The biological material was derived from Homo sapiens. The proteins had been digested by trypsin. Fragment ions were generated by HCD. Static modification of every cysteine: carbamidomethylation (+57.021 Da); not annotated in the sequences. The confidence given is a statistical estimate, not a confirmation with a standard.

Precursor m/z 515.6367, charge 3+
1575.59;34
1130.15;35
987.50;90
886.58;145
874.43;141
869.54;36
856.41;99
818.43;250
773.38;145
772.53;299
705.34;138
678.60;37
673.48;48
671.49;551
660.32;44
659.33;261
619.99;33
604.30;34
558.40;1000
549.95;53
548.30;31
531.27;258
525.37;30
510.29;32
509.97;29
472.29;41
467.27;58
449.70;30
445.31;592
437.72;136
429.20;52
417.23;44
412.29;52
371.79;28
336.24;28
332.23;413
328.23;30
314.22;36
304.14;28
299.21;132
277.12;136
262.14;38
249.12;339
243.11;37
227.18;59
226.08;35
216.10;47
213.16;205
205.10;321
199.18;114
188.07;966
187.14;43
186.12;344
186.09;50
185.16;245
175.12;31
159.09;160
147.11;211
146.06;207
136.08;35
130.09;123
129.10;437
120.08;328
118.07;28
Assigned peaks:
mz,ion
147.11,y_1 +K
332.23,y_3 +GK
445.31,y_4 +L
558.40,y_5 +L
671.49,y_6 +L
336.24,y_6++
772.53,y_7 +T
886.58,y_8 +N
304.14,b_2 +M[+15.9949]R
417.23,b_3 +L
531.27,b_4 +N
659.33,b_5 +Q
773.38,b_6 +N
874.43,b_7 +T
437.72,b_7++
987.50,b_8 +L
129.10,y_1-H2O
130.09,y_1-NH3
314.22,y_3-H2O
869.54,y_8-NH3
467.27,b_4-CH4SO
856.41,b_7-H2O
429.20,b_7-NH3++
509.97,precursor-NH3+++
186.12,GK internal
199.18,LL-CO internal
216.10,NT internal
227.18,LL internal
243.11,NQ internal
299.21,LGK internal
328.23,TLL internal
412.29,LLGK internal
Top hit: M[+15.9949]RLNQNTLLLGKK
Estimated probability: 0.99
Also possible: none
PTMs: oxidation on M1 | Molecular formula: C66H121N21O19S | Calculated monoisotopic mass: 1543.8868 Da | Error: +0.9 ppm | Organism: Homo sapiens | Observed mass: 1543.888 Da | Residues whose order the peaks leave open: M1-R2, G11-K12